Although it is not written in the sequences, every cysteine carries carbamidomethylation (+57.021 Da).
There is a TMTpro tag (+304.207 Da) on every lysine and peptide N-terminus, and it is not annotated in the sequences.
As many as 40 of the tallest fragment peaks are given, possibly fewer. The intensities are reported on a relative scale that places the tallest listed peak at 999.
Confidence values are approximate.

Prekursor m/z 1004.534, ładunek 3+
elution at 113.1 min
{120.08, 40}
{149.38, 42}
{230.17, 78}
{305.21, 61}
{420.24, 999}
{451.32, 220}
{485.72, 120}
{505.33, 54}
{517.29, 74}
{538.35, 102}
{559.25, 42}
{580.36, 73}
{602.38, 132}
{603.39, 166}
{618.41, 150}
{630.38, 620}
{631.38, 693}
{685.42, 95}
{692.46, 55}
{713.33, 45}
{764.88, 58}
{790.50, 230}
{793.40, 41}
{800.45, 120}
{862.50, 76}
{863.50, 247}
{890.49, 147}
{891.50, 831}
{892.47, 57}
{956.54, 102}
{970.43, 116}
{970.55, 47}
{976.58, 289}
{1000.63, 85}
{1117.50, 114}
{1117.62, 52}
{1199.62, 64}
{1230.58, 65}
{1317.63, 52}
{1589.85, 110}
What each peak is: 451.32 (y1), 580.36 (y2), 790.50 (y4), 1000.63 (y6), 505.33 (b2), 618.41 (b3), 862.50 (b5), 305.21 (intact tag)
Candidate sequences:
  LSLPM(+15.99)QETQLCSTDSPLPLEK (probable, 90%)
Elemental formula: C118[13C]14H221N27[15N]4O43S2; Monoisotopic mass: 3010.5852 Da; Intensity explained: 14%; Backbone bonds with an ion: 7 of 20; Protein's organism: Homo sapiens; Precursor neutral mass: 3010.580 Da

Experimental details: Source species: Homo sapiens. Sample details: strain: GSC456; material: glioblastoma stem cells; health: glioblastoma; fraction: 04. The sample was digested using trypsin. Fragmentation was carried out by HCD, with Orbitrap Fusion Lumos as the instrument.